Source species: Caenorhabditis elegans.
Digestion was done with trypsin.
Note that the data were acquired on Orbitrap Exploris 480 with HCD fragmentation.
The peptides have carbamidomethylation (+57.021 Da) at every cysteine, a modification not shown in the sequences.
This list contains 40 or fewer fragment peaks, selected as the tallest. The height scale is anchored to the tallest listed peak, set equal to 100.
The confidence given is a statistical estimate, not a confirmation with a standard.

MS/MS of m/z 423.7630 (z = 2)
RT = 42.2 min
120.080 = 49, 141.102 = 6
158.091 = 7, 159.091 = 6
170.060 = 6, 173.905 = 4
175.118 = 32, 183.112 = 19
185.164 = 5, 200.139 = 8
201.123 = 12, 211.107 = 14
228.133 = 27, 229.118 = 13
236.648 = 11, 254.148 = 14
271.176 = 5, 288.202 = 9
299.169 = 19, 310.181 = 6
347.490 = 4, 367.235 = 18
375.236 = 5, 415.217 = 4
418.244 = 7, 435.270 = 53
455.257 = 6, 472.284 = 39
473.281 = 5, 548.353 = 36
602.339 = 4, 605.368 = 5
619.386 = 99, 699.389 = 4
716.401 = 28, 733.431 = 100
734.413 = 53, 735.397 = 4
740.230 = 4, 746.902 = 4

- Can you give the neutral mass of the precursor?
  That works out to 845.511 Da: (m/z − 1.00728) × 2.

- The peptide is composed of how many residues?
  7 amino acid residues.

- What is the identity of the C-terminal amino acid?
  Arginine, R.

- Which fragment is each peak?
  175.12 y1 +R
288.20 y2 +L
435.27 y3 +F
548.35 y4 +L
619.39 y5 +A
733.43 y6 +N
228.13 b2 +IN
299.17 b3 +A
158.09 y1-NH3
418.24 y3-NH3
716.40 y6-NH3
211.11 b2-NH3
200.14 a2
271.18 a3
120.08 imm(F)

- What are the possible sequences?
  INALFLR [99%]